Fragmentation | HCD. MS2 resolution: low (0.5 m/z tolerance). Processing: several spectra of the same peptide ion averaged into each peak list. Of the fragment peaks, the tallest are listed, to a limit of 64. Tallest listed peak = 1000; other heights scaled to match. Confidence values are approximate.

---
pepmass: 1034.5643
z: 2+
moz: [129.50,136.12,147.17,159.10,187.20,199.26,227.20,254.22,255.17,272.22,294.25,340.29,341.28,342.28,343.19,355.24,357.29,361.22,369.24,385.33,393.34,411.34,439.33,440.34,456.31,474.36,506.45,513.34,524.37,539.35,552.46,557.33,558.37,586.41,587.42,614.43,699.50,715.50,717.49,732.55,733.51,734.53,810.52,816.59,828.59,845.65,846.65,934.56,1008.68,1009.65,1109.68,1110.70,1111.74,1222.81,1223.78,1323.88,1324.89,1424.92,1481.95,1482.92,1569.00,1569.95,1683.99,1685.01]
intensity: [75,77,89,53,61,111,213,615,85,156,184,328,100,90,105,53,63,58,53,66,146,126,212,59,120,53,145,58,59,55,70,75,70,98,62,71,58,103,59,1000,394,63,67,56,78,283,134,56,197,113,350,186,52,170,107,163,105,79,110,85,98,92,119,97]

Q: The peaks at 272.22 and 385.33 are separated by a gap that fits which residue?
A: The peaks are 113.11 apart, matching leucine or isoleucine (L/I) with residue mass 113.08.

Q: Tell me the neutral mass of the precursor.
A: Applying (m/z − 1.00728) × 2 yields 2067.114 Da.

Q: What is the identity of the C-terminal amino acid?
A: Lysine [K].

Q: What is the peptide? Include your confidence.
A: GTIIDSGTTLTYLPELVFK
Est. probability: 99%

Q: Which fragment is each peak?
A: 136.12 Imm-Y | 147.17 y1+ | 159.10 b2+ | 254.22 b3-H2O+ | 272.22 b3+ | 294.25 y2+ | 357.29 a4+ | 385.33 b4+ | 393.34 y3+ | 506.45 y4+ | 587.42 b6+ | 715.50 y6-NH3+ | 717.49 a8+ | 732.55 y6+ | 733.51 y6+ 13C | 845.65 y7+ | 846.65 y7+ 13C | 1008.68 y8+ | 1009.65 y8+ 13C | 1109.68 y9+ | 1110.70 y9+ 13C | 1222.81 y10+ | 1323.88 y11+ | 1324.89 y11+ 13C | 1424.92 y12+ | 1481.95 y13+ | 1482.92 y13+ 13C | 1569.00 y14+ | 1569.95 y14+ 13C | 1683.99 y15+ | 1685.01 y15+ 13C

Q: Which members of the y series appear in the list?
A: y1, y2, y3, y4, y6, y7, y8, y9, y10, y11, y12, y13, y14 and y15.

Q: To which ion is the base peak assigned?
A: The identity of the m/z 732.55 peak is y6+: the last 6 residues (PELVFK), charge 1+.

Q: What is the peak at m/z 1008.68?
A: The identity of the m/z 1008.68 peak is y8+: the last 8 residues (YLPELVFK), charge 1+.